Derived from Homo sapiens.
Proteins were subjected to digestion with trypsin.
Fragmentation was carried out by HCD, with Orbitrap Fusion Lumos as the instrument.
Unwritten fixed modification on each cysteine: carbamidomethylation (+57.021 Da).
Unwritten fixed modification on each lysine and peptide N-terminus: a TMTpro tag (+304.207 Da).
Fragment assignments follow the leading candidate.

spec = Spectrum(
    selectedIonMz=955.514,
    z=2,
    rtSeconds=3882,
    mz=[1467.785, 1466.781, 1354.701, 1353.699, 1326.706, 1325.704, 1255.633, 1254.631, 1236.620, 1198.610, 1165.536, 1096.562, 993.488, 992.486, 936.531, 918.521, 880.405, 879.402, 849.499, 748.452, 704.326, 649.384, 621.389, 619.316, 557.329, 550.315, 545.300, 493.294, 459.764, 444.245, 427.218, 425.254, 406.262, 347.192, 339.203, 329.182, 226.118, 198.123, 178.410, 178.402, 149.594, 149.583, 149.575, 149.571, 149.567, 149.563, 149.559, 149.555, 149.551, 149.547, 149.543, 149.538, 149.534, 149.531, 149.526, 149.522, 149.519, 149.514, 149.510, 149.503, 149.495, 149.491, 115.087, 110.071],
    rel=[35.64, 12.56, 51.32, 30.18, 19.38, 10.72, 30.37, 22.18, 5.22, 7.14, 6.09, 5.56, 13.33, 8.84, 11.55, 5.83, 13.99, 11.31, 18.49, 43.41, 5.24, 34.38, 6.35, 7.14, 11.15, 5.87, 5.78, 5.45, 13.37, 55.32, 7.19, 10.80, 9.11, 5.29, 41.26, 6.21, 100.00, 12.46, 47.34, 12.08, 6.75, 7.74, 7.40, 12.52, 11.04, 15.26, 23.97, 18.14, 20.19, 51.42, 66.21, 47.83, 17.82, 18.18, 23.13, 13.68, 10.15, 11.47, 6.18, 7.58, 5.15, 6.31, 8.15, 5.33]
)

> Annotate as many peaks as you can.
y3	347.192
y4	444.245
y5	557.329
b1	406.262
b2	493.294
b3	550.315
b4	649.384
b5	748.452
b6	849.499
b7	936.531
b8	1096.562
b10	1254.631
b11	1353.699
b12	1466.781
y3-H2O	329.182
y4-NH3	427.218
b7-H2O	918.521
b10-H2O	1236.620
a4	621.389
a11	1325.704
internal LPQ	339.203
b10 isotope	1255.633

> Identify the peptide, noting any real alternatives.
TSGVVTSCTGVLPQLS
Posterior probability: 99%
Other candidates: none in contention

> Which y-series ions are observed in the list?
y3, y4 and y5.